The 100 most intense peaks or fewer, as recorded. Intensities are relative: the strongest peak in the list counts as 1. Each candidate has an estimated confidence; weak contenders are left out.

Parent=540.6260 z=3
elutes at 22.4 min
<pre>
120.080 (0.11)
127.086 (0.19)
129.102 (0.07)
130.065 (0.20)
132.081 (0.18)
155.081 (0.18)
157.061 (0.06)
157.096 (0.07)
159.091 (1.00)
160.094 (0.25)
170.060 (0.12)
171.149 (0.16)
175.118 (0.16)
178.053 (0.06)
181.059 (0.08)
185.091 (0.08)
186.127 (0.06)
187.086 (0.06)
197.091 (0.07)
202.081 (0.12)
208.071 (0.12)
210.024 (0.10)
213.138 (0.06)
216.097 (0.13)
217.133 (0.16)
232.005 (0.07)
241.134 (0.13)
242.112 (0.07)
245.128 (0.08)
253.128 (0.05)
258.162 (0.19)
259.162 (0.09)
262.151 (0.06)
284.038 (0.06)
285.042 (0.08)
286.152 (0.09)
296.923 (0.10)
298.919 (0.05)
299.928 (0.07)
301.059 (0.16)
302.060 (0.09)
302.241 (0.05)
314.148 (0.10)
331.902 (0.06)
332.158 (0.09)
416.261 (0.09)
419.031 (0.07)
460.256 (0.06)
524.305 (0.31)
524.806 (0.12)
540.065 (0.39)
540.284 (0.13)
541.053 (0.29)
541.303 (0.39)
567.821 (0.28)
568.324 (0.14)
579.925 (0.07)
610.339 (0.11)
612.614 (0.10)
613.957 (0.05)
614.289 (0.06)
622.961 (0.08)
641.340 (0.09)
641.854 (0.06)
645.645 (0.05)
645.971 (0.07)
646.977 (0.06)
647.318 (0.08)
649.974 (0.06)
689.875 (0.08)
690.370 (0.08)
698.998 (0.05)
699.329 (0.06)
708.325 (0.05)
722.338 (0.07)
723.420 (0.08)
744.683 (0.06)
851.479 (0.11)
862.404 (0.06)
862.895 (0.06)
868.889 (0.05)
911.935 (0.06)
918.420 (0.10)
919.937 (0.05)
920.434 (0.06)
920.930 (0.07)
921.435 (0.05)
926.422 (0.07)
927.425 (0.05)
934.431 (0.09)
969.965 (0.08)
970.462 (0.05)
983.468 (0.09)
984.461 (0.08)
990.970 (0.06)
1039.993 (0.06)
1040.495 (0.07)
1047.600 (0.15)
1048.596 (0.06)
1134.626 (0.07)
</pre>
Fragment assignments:
175.118 → y1 +R
416.261 → y3 +QL
610.339 → y4 +H(+57.02)
723.420 → y5 +L
851.479 → y6 +Q
1047.600 → y8 +PV
524.305 → y8²⁺
1134.626 → y9 +S
567.821 → y9²⁺
689.875 → y11²⁺ +PF
460.256 → y11³⁺
155.081 → b2 +GP
242.112 → b3 +S
127.086 → a2
314.148 → internal SPF-H2O
332.158 → internal SPF
120.080 → F immonium
524.806 → y8²⁺ iso1
568.324 → y9²⁺ iso1
1048.596 → y8 iso1
Top hit: GPSPFSPVQLH(+57.02)QLR
Probability correct: 90%
Other possibilities: none in contention
Modified residues: carbamidomethylation on H11
Formula: C73H114N22O20
Explained intensity: 23%
From protein: SWI/SNF-related matrix-associated actin-dependent regulator of chromatin subfamily A member 2 (Smarca2, Q6DIC0)
Position in protein: 164-177
Organism: Mus musculus
Stretches of unproven order: G1-P2, P4-F5, P7-V8, Q12-L13

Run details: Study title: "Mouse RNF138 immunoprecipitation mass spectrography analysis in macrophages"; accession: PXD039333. The biological source of the sample is Mus musculus. Cleaved with trypsin. Measured on Q Exactive HF (HCD).